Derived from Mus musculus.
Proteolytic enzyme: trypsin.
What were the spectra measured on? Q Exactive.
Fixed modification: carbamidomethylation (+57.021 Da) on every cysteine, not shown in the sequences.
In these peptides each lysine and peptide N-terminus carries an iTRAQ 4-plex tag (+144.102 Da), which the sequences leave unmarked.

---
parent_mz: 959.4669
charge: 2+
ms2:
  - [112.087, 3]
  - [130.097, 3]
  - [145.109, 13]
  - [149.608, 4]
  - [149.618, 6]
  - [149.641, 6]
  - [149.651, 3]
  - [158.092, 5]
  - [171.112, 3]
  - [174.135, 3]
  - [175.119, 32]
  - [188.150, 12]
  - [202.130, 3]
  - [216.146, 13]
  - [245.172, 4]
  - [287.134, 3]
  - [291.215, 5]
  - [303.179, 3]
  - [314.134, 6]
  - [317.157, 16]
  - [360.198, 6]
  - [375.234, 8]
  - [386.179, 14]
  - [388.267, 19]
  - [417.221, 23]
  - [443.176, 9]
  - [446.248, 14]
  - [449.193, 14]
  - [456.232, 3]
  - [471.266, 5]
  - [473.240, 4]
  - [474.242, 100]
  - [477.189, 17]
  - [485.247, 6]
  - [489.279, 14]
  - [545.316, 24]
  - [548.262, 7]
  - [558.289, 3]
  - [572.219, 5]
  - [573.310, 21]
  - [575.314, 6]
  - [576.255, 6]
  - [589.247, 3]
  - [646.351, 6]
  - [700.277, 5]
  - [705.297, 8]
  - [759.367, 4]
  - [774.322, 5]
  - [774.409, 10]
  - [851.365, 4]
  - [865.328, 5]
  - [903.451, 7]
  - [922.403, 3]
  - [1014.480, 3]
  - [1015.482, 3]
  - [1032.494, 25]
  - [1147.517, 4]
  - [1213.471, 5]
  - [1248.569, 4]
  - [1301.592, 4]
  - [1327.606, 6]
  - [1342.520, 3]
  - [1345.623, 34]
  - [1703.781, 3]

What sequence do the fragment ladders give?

For the precursor at m/z 959.4669 in charge state 2+, the neutral mass is 1916.919 Da.

y ions, from the C-terminus, starting at water plus a proton (19.018):
y1 175.119: +156.101 = R
y? 575.314: +400.195 = residues left unassigned
y? 646.351: +71.037 = A
y? 774.409: +128.058 = Q
y? 903.451: +129.042 = E
y? 1032.494: +129.043 = E
y? 1147.517: +115.023 = D
y? 1248.569: +101.052 = T
y? 1345.623: +97.054 = P
Remainder from the last y ion to MH+: 572.30 = residues left unassigned

b series, read from the N-terminus, starting from a proton (1.007):
b1 216.146: +215.139 = A with the terminal +144.10
b2 303.179: +87.033 = S
b3 360.198: +57.019 = G
b4 417.221: +57.023 = G
b5 474.242: +57.021 = G
b6 573.310: +99.068 = V
b? 1015.482: +442.172 = residues left unassigned

That gives ASGGGVPTDEEQA<gap 400.195>R; these steps do not settle the rest.

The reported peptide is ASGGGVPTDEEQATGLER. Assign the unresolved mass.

400.195: TGLE, 400.196 by calculation
Total: 1916.920 Da calculated, 1916.919 Da from the precursor.

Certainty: very high, 99%
Peak assignments: 112.087 (immonium R-NH3), 145.109 (cleaved tag), 158.092 (y1-NH3), 171.112 (internal GL), 175.119 (y1), 188.150 (a1), 216.146 (b1), 287.134 (y2-NH3), 303.179 (b2), 314.134 (internal PTD), 360.198 (b3), 417.221 (b4), 443.176 (internal PTDE), 446.248 (a5), 456.232 (b5-H2O), 474.242 (b5), 545.316 (a6), 558.289 (y5-NH3), 572.219 (internal PTDEE), 573.310 (b6), 575.314 (y5), 646.351 (y6), 700.277 (internal PTDEEQ), 774.409 (y7), 903.451 (y8), 1014.480 (y9-H2O), 1015.482 (b10), 1032.494 (y9), 1147.517 (y10), 1248.569 (y11), 1327.606 (y12-H2O), 1345.623 (y12)